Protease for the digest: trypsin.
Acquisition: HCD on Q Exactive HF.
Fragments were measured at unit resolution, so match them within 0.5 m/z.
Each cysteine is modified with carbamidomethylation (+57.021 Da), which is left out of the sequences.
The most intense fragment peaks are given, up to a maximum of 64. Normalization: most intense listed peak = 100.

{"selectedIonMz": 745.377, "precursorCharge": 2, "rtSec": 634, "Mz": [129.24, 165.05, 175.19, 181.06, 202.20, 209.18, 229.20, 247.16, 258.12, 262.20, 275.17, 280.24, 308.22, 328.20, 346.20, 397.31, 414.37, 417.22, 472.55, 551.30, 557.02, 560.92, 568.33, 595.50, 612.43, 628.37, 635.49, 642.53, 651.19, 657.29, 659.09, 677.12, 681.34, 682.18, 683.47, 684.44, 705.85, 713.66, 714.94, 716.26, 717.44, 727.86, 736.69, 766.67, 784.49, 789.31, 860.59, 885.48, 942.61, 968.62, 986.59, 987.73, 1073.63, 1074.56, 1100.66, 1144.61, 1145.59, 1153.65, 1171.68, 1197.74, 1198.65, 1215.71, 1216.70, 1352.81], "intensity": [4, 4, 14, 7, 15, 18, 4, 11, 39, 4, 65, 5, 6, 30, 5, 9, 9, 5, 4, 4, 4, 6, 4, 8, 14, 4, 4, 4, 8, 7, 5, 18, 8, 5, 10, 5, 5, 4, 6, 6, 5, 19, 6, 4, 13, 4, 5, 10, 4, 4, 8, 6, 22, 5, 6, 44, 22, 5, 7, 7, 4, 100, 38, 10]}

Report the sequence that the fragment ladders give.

Neutral mass 1488.739 Da (precursor m/z 745.377, 2+).

y series, reading in from the C-terminus, initial value water plus a proton (19.018):
y1 175.19: +156.17 = R
y(n) 414.37: +239.18 = an open gap
y(n) 612.43: +198.06 = a gap (could be P + T, or V + V, in either order)
y(n) 683.47: +71.04 = A
y(n) 784.49: +101.02 = T
y(n) 885.48: +100.99 = T
y(n) 986.59: +101.11 = T
y(n) 1073.63: +87.04 = S
y(n) 1144.61: +70.98 = A
y(n) 1215.71: +71.10 = A
y(n) 1352.81: +137.10 = H
Beyond the last y ion, up to the whole peptide (MH+): 136.94 = H

b ladder as read from the N-terminus, with a proton (1.007) as the base:
b2 275.17: +274.16 = a gap (could be C(+57.02) + N, or H + H, in either order)
b3 346.20: +71.03 = A
b4 417.22: +71.02 = A

Together the steps give HHAASTTTA<gap 198.06><gap 239.18>R, with each open stretch written as its mass.

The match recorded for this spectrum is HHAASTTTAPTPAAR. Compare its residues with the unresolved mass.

The gap of 198.06 is PT, calculated 198.100.
The gap of 239.18 is PAA, calculated 239.127.
Total: 1488.743 Da calculated, 1488.739 Da from the precursor.

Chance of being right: 99%
Ions assigned: 175.19: y1 +R; 414.37: y4 +PAA; 612.43: y6 +PT; 683.47: y7 +A; 784.49: y8 +T; 885.48: y9 +T; 986.59: y10 +T; 1073.63: y11 +S; 1144.61: y12 +A; 1215.71: y13 +A; 1352.81: y14 +H; 677.12: y14(2+); 275.17: b2 +HH; 346.20: b3 +A; 417.22: b4 +A; 229.20: y2-NH3; 397.31: y4-NH3; 968.62: y10-H2O; 1197.74: y13-H2O; 328.20: b3-H2O; 860.59: b9-H2O; 247.16: a2; 684.44: y7+i; 987.73: y10+i; 1074.56: y11+i; 1145.59: y12+i; 1216.70: y13+i